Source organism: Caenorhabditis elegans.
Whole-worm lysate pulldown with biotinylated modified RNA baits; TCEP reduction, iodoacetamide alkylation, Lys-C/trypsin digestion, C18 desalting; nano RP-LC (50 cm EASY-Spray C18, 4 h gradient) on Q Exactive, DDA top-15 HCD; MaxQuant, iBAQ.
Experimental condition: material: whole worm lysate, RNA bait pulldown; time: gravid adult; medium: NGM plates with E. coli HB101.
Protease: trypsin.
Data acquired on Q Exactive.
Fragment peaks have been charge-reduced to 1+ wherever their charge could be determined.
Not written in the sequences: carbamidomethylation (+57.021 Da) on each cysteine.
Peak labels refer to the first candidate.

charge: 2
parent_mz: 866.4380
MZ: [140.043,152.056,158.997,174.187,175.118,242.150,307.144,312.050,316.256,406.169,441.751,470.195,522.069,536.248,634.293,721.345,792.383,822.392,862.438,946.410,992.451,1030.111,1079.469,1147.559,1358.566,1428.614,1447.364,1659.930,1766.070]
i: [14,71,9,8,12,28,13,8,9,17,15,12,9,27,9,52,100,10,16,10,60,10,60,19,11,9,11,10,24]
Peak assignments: {"y2": 307.144, "y4": 536.248, "y7": 862.438, "y10": 1147.559, "b2": 242.150}
Top hit: LQSQQDAVNLVTQCK
Certainty: 90%
Other contenders: none
Chemical formula: C71H122N22O26S
Calculated monoisotopic mass: 1730.8621 Da
Error: -0.4 ppm
Explained intensity: 15%
Measured neutral mass: 1730.861 Da